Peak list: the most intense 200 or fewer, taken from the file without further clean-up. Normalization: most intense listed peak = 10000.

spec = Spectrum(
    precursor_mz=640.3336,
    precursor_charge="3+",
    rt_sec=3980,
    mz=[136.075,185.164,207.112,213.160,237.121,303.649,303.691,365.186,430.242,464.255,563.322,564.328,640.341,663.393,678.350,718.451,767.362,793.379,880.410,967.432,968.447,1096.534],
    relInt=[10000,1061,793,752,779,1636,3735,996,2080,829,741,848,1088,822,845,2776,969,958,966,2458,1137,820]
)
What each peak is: imm Y = 136.075; internal VL-CO = 185.164; internal VL = 213.160; y_3 = 365.186; y_4 = 464.255; y_5 = 563.322; y_6 = 678.350; b_6 = 718.451; y_7 = 793.379; y_8 = 880.410
Plausible peptides:
* KVLITYYASSDDVVSMK, 99%
Formula: C86H139N19O28S | Precursor mass error: +1.7 ppm | Explained intensity: 54% | Bonds covered: 7 of 16 | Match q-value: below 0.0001 | Taxon: Streptococcus mutans | Neutral mass: 1917.979 Da

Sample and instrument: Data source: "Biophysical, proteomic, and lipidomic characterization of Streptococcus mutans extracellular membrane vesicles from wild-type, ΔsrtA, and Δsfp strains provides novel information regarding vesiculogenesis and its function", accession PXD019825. Organism(s): Streptococcus mutans serotype C. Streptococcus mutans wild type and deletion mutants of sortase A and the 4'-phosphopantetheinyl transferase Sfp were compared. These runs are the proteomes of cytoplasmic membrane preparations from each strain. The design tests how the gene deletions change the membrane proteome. Recorded for this sample: material: cytoplasmic membrane; medium: Terleckyj defined medium; genotype: wild type. Digestion: trypsin. Acquisition was done on Q Exactive HF.